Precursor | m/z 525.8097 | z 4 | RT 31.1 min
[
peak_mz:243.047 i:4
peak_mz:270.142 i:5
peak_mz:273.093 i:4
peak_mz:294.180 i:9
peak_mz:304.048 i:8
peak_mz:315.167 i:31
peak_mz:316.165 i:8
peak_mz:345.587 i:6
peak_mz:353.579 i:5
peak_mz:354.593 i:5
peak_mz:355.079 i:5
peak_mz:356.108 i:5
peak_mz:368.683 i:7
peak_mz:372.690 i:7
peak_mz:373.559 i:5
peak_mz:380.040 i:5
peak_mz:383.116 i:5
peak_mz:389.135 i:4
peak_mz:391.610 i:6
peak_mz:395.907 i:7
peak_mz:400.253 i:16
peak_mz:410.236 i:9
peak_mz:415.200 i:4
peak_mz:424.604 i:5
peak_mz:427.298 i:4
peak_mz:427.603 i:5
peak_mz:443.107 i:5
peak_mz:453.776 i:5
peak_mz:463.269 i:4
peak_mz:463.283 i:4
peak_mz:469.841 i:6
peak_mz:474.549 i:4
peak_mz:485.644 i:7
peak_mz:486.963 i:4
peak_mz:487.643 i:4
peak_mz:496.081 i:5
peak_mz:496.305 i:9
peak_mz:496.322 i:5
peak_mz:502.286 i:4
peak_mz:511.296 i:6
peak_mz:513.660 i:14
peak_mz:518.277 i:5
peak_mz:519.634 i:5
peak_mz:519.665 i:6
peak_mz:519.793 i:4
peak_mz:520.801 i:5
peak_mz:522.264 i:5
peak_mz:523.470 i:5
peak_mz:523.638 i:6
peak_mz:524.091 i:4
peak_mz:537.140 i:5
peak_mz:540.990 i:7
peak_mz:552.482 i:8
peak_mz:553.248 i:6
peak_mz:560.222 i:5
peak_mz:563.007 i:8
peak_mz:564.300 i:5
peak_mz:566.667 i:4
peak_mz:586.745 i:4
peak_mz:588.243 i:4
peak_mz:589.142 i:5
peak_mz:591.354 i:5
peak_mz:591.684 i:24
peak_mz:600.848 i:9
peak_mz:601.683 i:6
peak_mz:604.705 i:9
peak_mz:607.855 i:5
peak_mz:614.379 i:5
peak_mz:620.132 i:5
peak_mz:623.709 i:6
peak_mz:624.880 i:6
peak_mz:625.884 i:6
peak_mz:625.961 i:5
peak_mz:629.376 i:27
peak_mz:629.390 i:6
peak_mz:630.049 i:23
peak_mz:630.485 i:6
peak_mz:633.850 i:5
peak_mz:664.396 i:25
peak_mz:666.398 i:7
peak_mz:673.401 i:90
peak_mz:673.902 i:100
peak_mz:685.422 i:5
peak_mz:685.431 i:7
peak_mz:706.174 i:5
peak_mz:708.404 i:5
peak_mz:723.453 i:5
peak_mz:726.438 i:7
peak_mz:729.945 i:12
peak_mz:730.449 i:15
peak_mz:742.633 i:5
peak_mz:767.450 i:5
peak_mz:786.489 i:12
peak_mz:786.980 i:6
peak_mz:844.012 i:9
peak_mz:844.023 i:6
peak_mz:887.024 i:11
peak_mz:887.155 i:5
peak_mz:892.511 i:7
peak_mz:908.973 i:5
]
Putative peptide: DVLSNLIPKEQARIKTFK
Certainty: 0.90
Alternative assignments: none in contention
PTMs: none | Chemical formula: C95H162N26O27 | Share of listed intensity explained: 42% | Bond coverage: 8 of 17 | Organism: Mus musculus | Observed mass: 2099.210 Da | Order not shown by the fragments: D1-V2, S4-N5, K9-E10, Q11-T16, F17-K18
Labelled peaks: y2 294.180; y8^2 496.305; y10^2 624.880; y11^2 673.401; y12^2 729.945; y12^3 486.963; y13^2 786.489; y15^2 887.024; y15^3 591.684; y16^3 629.376; y11-H2O^2 664.396; int LSN 315.167; y11^2 iso1 673.902; y12^2 iso1 730.449

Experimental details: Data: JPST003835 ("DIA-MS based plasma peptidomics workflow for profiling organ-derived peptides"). Material from Mus musculus was analysed. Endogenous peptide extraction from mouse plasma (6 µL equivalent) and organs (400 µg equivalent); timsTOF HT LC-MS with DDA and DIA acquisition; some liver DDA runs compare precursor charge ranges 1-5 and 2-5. The sample: material: kidney; extract: endogenous peptide extract. Protease: none. Data were collected on timsTOF HT.